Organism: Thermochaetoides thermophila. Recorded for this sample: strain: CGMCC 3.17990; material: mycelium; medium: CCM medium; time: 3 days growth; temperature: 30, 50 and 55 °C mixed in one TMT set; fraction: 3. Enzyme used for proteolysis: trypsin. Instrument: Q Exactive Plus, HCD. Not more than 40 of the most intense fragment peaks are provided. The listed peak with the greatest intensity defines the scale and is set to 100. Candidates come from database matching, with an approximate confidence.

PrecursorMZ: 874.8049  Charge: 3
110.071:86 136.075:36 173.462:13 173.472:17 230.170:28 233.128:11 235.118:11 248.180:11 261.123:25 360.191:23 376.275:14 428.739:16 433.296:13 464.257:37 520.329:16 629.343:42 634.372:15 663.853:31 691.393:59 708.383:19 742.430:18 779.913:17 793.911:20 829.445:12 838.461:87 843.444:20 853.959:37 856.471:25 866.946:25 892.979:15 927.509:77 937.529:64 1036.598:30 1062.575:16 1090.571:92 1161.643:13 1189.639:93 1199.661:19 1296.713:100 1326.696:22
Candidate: (+229.16)-GINDLNAYVHPYVVFGNSGK(+229.16) [99%]
Error: -3.0 ppm | Share of listed intensity explained: 86% | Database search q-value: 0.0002 | Protein: Endo-chitosanase (CTHT_0036340, G0S7C3) | Residues: 123-142 | Residues whose order the peaks leave open: G1-D4
Annotated peaks: H immonium at 110.071 | Y immonium at 136.075 | whole tag at 230.170 | int PY-CO at 233.128 | int HP at 235.118 | int PY at 261.123 | int PYV at 360.191 | y1 at 376.275 | y2 at 433.296 | y3 at 520.329 | b4 at 629.343 | y4 at 634.372 | b10++ at 663.853 | y5 at 691.393 | y11-H2O++ at 708.383 | b5 at 742.430 | b12++ at 793.911 | y6 at 838.461 | b13++ at 843.444 | b6 at 856.471 | b14++ at 892.979 | b7 at 927.509 | y7 at 937.529 | y8 at 1036.598 | a8 at 1062.575 | b8 at 1090.571 | a9 at 1161.643 | b9 at 1189.639 | y9 at 1199.661 | y10 at 1296.713 | b10 at 1326.696